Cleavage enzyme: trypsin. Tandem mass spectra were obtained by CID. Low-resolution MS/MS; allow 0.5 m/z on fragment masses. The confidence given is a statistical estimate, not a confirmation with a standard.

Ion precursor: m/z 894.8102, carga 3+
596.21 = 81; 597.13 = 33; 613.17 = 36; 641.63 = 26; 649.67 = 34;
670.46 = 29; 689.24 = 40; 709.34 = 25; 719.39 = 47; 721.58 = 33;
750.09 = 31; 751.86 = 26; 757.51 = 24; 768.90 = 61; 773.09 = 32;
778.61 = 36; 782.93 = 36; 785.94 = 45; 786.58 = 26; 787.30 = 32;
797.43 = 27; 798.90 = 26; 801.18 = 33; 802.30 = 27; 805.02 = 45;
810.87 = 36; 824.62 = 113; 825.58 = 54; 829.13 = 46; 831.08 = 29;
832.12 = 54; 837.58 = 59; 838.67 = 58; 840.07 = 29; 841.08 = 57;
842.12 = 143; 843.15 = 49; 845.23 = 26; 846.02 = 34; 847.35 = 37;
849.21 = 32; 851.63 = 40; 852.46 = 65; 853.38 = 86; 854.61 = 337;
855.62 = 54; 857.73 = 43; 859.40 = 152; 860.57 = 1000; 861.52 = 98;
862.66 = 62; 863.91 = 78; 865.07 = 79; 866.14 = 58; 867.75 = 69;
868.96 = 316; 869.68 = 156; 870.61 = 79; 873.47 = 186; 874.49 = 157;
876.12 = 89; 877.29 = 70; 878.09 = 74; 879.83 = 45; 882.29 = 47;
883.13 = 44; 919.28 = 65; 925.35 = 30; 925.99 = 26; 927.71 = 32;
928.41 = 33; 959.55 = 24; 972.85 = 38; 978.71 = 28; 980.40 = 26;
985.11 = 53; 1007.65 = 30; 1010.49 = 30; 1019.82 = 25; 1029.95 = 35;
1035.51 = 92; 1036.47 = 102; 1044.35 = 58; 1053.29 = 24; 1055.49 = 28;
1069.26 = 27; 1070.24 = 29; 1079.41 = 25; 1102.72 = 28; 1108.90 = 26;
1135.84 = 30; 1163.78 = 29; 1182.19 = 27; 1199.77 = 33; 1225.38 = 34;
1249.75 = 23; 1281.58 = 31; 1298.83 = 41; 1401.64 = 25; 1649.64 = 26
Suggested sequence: (+57.02)-RLPGDIQVVPIGVGPHANMQELER, 0.60; else RLPGD(+57.02)IQVVPIGVGPHANMQELER, 0.05
These differ only in where the modification sits.
Measured neutral mass: 2681.409 Da
Marked peaks for the leading candidate: [(873.47, "b17-H2O²⁺"), (824.62, "y15²⁺"), (1035.51, "b9"), (596.21, "b5"), (597.13, "b5 iso1"), (1281.58, "y11"), (1401.64, "b13"), (709.34, "b6")]